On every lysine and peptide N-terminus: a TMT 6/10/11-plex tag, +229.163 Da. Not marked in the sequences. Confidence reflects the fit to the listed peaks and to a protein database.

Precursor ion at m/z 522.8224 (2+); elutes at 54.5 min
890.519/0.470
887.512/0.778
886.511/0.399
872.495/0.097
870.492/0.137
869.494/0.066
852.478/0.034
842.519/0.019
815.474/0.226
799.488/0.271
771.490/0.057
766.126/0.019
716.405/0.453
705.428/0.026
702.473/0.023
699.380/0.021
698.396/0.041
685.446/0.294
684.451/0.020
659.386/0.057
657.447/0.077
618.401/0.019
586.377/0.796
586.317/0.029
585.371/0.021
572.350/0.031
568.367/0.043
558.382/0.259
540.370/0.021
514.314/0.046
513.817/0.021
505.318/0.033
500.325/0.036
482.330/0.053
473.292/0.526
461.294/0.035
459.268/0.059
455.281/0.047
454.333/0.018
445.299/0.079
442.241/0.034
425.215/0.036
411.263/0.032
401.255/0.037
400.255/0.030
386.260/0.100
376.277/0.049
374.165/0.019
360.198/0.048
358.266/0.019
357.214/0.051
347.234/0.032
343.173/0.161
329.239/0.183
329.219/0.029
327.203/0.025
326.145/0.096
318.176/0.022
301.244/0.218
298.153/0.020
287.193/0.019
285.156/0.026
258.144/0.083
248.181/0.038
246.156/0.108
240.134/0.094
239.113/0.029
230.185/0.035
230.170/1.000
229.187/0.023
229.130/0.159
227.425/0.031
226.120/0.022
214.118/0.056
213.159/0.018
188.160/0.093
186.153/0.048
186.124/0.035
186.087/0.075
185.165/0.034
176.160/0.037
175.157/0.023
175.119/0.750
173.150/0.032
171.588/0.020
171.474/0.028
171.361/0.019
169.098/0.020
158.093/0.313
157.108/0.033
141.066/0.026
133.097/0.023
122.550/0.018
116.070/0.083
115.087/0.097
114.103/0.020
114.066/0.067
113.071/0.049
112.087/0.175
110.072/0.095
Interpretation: VGSLVNAR
Confidence: 99%
Modifications: only the fixed ones
Formula: C42[13C]4H82N13[15N]O13
Backbone bonds with an ion: 7 of 7
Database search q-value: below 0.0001
From protein: RAD50-interacting protein 1 (RINT1, Q6NUQ1)
Measured neutral mass: 1043.630 Da
Fragment assignments: 230.170 tag ion, 586.377 b4, 175.119 y1, 473.292 b3, 716.405 y7, 158.093 y1-17, 685.446 b5, 799.488 b6, 558.382 a4, 301.244 a1, 329.239 b1, 112.087 Imm-R-17, 343.173 y3-17, 229.130 y2-17, 246.156 y2, 386.260 b2, 240.134 int GSL-18, 258.144 int GSL, 445.299 a3, 657.447 a5, 186.087 int NA, 459.268 y4, 771.490 a6, 659.386 y6, 214.118 int VN, 357.214 int GSLV, 360.198 y3, 455.281 b3-18, 514.314 prec-17^2+, 568.367 b4-18, 698.396 y7-18, 186.124 int VN-28, 442.241 y4-17, 185.165 int LV-28, 157.108 y1-18, 572.350 y5, 285.156 int VNA, 327.203 int LVN, 699.380 y7-17, 513.817 prec-18^2+, 358.266 a2, 213.159 int LV

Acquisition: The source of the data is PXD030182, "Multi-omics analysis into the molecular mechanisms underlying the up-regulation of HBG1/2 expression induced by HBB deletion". The sample material stems from Homo sapiens. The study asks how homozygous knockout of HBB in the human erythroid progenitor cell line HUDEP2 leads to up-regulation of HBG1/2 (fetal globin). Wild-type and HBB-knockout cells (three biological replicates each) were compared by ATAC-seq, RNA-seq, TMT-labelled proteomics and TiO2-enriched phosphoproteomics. Recorded for this sample: strain: HUDEP2; material: cells; mixed conditions: wild type and HBB knockout. Protease: trypsin. How were the spectra acquired? On LTQ Orbitrap, using HCD.